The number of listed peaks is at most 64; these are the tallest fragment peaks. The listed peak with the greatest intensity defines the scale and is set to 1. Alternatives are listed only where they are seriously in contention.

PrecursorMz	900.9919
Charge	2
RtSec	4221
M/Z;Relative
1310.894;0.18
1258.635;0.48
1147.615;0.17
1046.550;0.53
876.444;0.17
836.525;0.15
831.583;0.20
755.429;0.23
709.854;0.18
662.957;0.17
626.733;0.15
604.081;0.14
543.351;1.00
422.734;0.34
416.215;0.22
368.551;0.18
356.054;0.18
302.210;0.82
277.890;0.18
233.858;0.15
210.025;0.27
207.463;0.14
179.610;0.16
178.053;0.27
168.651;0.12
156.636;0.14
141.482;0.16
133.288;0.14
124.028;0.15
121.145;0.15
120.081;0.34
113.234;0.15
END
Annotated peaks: 416.215: b4, 543.351: y5, 755.429: y7, 876.444: b8, 1046.550: b10, 1258.635: b12
Sequences that fit:
1. KSEAPSYIAVPDPSVLK | 90%
Chemical formula: C82H133N19O26
Calculated monoisotopic mass: 1799.9669 Da
Intensity explained: 33%
Backbone bonds with an ion: 4 of 16
Protein's organism: Homo sapiens
Order taken from the database: K1-A4, P5-I8, A9-V10, P11-D12, P13-K17

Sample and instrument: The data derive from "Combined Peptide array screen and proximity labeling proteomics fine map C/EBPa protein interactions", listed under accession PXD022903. The sample analysed here came from Homo sapiens. Recorded for this sample: strain: NB4; material: cells; extract: neutravidin pulldown of biotinylated proteins; method: BioID, label-free DDA, Q Exactive HF-X. Protease: trypsin. Spectra were acquired by HCD fragmentation.